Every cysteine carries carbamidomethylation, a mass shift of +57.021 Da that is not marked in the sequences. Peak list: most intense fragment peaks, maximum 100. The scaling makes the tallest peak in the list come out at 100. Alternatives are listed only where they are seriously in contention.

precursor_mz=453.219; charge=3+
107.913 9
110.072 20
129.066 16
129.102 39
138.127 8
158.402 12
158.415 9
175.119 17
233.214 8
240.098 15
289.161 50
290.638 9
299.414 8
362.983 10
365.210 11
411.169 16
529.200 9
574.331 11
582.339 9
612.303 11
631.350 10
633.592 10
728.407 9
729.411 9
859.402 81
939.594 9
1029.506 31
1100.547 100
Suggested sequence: EQAGIPDRSDNR, very likely
Modified residues: none | Molecular formula: C53H88N20O22 | Theoretical neutral mass: 1356.6382 Da | Matched intensity: 56% | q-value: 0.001 | Source protein: Chaperone protein HscA (hscA, P0A6Z2) | Taxon: Escherichia coli
Explained peaks:
- y(1), 175.119
- y(2), 289.161
- y(7), 859.402
- y(9), 1029.506
- y(10), 1100.547
- b(2)-H2O, 240.098
- int(AG), 129.066

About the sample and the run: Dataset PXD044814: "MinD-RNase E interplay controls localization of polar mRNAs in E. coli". The sample was sourced from Escherichia coli. Sample conditions: strain: chi1488 (minicell-producing); material: minicells (cell poles); extract: anti-GFP pull-down of MS2-GFP-bound RNA, on-bead tryptic digest. Cleavage enzyme: trypsin. Data acquired on Q Exactive Plus. Fragments with a clear isotope pattern were recalculated as singly charged ions.